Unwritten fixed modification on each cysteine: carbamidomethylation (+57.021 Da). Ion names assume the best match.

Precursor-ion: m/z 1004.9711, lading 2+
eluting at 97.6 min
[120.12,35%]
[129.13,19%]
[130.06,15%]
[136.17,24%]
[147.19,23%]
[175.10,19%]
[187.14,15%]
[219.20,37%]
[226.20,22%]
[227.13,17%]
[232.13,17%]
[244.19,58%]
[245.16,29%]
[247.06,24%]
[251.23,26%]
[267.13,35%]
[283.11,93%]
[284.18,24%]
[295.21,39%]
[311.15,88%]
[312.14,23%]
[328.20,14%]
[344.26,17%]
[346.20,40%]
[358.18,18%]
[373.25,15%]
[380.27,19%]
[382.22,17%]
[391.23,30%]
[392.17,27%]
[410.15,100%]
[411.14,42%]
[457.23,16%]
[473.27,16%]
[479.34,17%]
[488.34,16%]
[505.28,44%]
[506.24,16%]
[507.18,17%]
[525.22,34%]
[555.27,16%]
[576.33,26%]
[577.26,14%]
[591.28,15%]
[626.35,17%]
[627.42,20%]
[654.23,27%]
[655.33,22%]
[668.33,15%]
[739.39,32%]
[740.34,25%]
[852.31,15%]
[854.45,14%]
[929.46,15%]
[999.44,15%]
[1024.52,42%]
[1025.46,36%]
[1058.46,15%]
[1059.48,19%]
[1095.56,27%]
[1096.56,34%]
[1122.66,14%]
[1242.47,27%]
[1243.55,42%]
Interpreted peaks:
147.19: y1
244.19: y2
391.23: y3
505.28: y4
576.33: y5
739.39: y6
854.45: y7
1024.52: y9
1095.56: y10
311.15: b2
410.15: b3
525.22: b4
654.23: b5
129.13: y1-H2O
226.20: y2-H2O
373.25: y3-H2O
488.34: y4-NH3
507.18: b4-H2O
283.11: a2
382.22: a3
626.35: a5
120.12: imm. F
136.17: imm. Y
506.24: y4+i
Interpretation: M[Oxidation]YVDEIFAGLDYANFPK
Probability: 0.99
Modified residues: oxidation on M1 | Monoisotopic mass: 2007.9288 Da | Matched intensity: 48% | Bonds covered: 13 of 16 | Precursor neutral mass: 2007.928 Da | Order not fixed by the main ion series: M1-Y2, I6-F7, G9-L10

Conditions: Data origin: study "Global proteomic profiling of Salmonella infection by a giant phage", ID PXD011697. Species of origin: Salmonella phage SPN3US. Experimental condition: material: cells; medium: M9CA medium with glucose. For digestion, trypsin was used. These spectra were measured on Orbitrap Fusion Lumos. Fragments were measured at unit resolution, so match them within 0.5 m/z.